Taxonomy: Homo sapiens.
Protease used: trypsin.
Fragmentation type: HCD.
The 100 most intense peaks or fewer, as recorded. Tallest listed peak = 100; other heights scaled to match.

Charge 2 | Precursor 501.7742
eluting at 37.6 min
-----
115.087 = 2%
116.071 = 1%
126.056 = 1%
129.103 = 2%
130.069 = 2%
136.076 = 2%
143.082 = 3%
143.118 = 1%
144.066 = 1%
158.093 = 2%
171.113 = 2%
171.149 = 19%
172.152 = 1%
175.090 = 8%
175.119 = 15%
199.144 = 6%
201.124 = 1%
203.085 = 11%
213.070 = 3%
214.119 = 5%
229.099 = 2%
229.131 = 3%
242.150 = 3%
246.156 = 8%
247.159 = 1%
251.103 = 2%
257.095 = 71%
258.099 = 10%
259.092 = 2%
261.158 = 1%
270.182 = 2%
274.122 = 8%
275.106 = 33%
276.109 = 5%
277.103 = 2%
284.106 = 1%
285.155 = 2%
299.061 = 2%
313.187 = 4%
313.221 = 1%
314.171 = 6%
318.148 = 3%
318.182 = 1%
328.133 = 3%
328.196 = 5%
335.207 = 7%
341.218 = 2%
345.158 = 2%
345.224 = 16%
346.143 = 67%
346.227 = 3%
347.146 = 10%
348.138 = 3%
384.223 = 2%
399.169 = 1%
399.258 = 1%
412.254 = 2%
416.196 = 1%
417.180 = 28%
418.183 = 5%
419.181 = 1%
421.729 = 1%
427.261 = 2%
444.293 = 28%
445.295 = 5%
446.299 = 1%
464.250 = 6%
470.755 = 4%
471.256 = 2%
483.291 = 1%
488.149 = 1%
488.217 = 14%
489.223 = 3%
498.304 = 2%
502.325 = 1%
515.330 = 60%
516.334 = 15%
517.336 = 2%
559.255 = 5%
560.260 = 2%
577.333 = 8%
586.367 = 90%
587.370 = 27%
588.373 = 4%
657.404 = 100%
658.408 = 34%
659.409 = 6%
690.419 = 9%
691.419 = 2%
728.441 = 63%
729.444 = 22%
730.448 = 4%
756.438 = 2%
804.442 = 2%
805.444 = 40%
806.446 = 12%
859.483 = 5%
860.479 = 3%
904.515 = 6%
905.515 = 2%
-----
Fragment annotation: y1 +R = 175.119 | y2 +A = 246.156 | y3 +V = 345.224 | y4 +V = 444.293 | y5 +A = 515.330 | y6 +A = 586.367 | y7 +A = 657.404 | y8 +A = 728.441 | y9 +M = 859.483 | b1 +(ac)-T = 144.066 | b2 +M = 275.106 | b3 +A = 346.143 | b4 +A = 417.180 | b5 +A = 488.217 | b6 +A = 559.255 | y1-17 = 158.093 | y2-17 = 229.131 | y3-17 = 328.196 | y4-17 = 427.261 | y5-17 = 498.304 | y9-17^2 = 421.729 | b2-18 = 257.095 | b3-18 = 328.133 | b4-18 = 399.169 | a1 = 116.071 | a3 = 318.148 | int AA-28 = 115.087 | int AA = 143.082 | int AV-28 = 143.118 | int AV = 171.113 | int VV-28 = 171.149 | int MA-28 = 175.090 | int VV = 199.144 | int MA = 203.085 | int AAA = 214.119 | int AAV = 242.150 | int AVV = 270.182 | int MAA = 274.122 | int AAAA = 285.155 | int AAAV = 313.187 | int AAVV = 341.218 | int MAAA = 345.158 | int VV-28 isotope = 172.152 | y2 isotope = 247.159 | b2-18 isotope = 258.099 | b2 isotope = 276.109 | y3 isotope = 346.227 | b3 isotope = 347.146 | b4 isotope = 418.183 | y4 isotope = 445.295 | y4 2nd isotope = 446.299 | b5 isotope = 489.223 | y5 isotope = 516.334 | y5 2nd isotope = 517.336 | b6 isotope = 560.260 | y6 isotope = 587.370 | y6 2nd isotope = 588.373 | y7 isotope = 658.408 | y7 2nd isotope = 659.409 | y8 isotope = 729.444 | y8 2nd isotope = 730.448 | y9 isotope = 860.479
Suggested sequence: (ac)-TMAAAAVVAR - 99%
Mods: acetylation on the N-terminus
Chemical formula: C42H75N13O13S
Mass error: +1.0 ppm
Cleavages seen: 9 of 9
Neutral mass: 1001.534 Da